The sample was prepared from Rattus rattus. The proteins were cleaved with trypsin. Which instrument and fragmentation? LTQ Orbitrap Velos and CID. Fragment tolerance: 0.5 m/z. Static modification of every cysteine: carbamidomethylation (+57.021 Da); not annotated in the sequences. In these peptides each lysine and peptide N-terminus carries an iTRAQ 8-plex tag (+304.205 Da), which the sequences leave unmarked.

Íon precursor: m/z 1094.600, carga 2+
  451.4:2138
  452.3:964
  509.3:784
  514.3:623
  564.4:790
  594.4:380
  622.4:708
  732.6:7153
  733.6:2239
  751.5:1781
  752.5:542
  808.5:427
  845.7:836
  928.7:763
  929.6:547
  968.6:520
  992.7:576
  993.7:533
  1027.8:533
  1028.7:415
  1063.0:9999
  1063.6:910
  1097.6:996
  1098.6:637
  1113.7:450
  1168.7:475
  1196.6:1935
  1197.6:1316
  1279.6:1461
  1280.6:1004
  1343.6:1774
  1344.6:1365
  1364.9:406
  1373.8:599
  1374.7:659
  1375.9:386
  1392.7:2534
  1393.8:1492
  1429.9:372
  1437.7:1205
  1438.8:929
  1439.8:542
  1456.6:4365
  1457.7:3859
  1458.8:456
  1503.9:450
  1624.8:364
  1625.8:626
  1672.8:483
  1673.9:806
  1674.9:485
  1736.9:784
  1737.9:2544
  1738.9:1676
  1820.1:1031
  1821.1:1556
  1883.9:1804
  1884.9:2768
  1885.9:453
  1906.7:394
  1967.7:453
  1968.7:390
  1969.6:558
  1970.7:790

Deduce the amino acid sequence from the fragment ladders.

For precursor m/z 1094.600 and charge 2+: neutral mass 2187.185 Da.

y ions read from the C-terminal end; the starting point is water plus a proton (19.018):
y1 451.4: +432.4 = K(+304.21)
y2 564.4: +113.0 = L/I
y4 732.6: +168.2 = a gap that could be A + P
y5 845.7: +113.1 = L/I
y6 992.7: +147.0 = tentatively F, or M(+15.99)
y ion 1437.7: +445.0 = an open gap
y ion 1736.9: +299.2 = a gap that could be L/I + W
Step from the last y ion to MH+: 451.3 = F with the terminal +304.21

b ladder, starting at 1.007 for a proton, read from the N-terminus:
b1 452.3: +451.3 = F with the terminal +304.21
b2 509.3: +57.0 = G
b3 622.4: +113.1 = L/I
b4 751.5: +129.1 = E
b5 808.5: +57.0 = G
b6 968.6: +160.1 = C(+57.02)
b7 1097.6: +129.0 = E
b8 1196.6: +99.0 = V
b9 1343.6: +147.0 = tentatively F, or M(+15.99)
b10 1456.6: +113.0 = L/I
b12 1624.8: +168.2 = a gap that could be A + P
b13 1737.9: +113.1 = L/I
Final b -> MH+ less water: 432.3 = K(+304.21)

These steps get as far as FGLEGCEV(147.0 Da)L(168.2 Da)LK, leaving the gaps open. I and L are not distinguished.

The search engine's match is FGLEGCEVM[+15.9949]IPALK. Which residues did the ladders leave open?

147.0 Da is M[+15.9949], whose residues add up to 147.035.
168.2 Da is PA, whose residues add up to 168.090.
Its calculated mass is 2187.189 Da, and the precursor gives 2187.185.

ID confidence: confident, 99%
Marked peaks: y1 at 451.4, y2 at 564.4, y4 at 732.6, y5 at 845.7, y6 at 992.7, y10 at 1437.7, y13 at 1736.9, b1 at 452.3, b2 at 509.3, b3 at 622.4, b4 at 751.5, b5 at 808.5, b6 at 968.6, b7 at 1097.6, b8 at 1196.6, b9 at 1343.6, b10 at 1456.6, b12 at 1624.8, b13 at 1737.9, a3 at 594.4, a8 at 1168.7, y4 13C at 733.6, b4 13C at 752.5, b7 13C at 1098.6, b8 13C at 1197.6, b9 13C at 1344.6, b10 13C at 1457.7, b13 13C at 1738.9